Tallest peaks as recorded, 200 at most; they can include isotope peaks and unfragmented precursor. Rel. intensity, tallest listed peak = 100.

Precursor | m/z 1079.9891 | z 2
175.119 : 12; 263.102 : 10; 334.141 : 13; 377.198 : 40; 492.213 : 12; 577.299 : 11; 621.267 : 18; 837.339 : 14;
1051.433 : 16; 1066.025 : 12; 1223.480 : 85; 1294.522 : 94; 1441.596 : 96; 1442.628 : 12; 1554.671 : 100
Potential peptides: {"FDATGILFAGDDVTDEDAMR": "firm, 99%"}
Elemental formula: C92H139N23O35S
Precursor mass error: +5.2 ppm
Explained intensity: 94%
Bonds covered: 12 of 19
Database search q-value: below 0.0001
Precursor neutral mass: 2157.964 Da
Order not fixed by the main ion series: F1-D2, T4-G5, G10-D11, D12-V13, T14-D15, E16-D17, A18-M19
Identified fragments:
  175.12 y1
  263.10 b2
  334.14 b3
  377.20 y3
  492.21 b5
  621.27 y5
  837.34 y7
  1051.43 y9
  1223.48 y11
  1294.52 y12
  1441.60 y13
  1554.67 y14

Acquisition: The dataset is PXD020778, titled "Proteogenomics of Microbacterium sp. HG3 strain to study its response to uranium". Organism of origin: Microbacterium sp. Sample conditions: strain: HG3. Digestion of the proteins employed trypsin. Run on Q Exactive HF.